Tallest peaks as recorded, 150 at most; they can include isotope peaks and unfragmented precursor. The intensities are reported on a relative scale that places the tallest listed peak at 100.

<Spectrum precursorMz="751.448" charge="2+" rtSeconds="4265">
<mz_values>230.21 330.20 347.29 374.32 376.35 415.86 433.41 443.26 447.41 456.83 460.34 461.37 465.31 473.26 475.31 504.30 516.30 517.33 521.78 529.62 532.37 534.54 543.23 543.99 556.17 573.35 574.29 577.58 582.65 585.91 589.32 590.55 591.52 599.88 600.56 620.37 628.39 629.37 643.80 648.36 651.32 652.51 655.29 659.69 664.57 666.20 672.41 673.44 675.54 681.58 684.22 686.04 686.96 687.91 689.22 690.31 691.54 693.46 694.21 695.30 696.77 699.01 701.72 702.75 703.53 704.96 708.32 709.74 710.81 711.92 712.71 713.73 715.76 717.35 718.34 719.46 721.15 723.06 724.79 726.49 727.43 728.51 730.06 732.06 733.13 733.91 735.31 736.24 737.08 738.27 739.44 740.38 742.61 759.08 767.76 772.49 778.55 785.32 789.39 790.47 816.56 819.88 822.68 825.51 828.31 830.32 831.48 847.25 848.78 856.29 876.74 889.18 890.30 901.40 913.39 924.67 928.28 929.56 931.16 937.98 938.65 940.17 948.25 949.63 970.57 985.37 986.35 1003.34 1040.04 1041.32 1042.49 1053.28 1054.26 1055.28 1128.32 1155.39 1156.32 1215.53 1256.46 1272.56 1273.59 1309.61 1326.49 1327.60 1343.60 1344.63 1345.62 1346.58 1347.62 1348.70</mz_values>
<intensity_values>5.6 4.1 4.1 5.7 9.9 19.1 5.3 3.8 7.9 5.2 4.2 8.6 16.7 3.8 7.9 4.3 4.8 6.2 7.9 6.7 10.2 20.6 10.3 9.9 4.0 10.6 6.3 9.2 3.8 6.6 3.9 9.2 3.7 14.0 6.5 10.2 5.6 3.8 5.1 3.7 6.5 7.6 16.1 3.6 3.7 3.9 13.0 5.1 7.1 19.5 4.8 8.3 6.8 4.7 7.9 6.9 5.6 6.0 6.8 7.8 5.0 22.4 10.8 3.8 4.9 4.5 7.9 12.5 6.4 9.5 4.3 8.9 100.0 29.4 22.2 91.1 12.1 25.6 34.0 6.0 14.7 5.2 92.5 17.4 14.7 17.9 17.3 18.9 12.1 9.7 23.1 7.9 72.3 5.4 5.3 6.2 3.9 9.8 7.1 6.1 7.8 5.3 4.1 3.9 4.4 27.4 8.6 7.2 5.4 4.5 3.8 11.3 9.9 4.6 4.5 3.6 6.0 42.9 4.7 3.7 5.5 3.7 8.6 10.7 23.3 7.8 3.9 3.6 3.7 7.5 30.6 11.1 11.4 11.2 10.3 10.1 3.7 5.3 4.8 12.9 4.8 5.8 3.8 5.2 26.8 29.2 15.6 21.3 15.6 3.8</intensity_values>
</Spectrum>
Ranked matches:
1. [+229.1629]-GSSAGQLVLITAR (99%)
Modifications: a TMT 6/10/11-plex tag on the N-terminus
Intensity explained: 18%
Protein match: Insulin-like growth factor-binding protein 3 receptor (TMEM219, Q86XT9)
Organism: Homo sapiens
Precursor neutral mass: 1500.881 Da
Residues the ladder does not order: G1-S2, T11-A12
Explained peaks: y3 at 347.29, y4 at 460.34, y5 at 573.35, y6 at 672.41, y7 at 785.32, y9 at 970.57, b2 at 374.32, b3 at 461.37, b4 at 532.37, b5 at 589.32, b6 at 717.35, b7 at 830.32, b8 at 929.56, b9 at 1042.49, b12 at 1327.60, a4 at 504.30, precursor-H2O++ at 742.61, y6 isotope at 673.44, b7 isotope at 831.48

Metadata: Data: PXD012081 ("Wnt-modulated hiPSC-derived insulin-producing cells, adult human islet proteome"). In terms of species, the sample is from Homo sapiens. Sample conditions: run type: fraction series; material: hiPSC-derived pancreatic endocrine cells and adult pancreatic islets (mixed in TMT pool); extract: basic pH reversed-phase peptide fraction. The digesting enzyme was trypsin. Mass spectrometer: Orbitrap Fusion. Fragmentation method: CID. Fragments were measured at unit resolution, so match them within 0.5 m/z.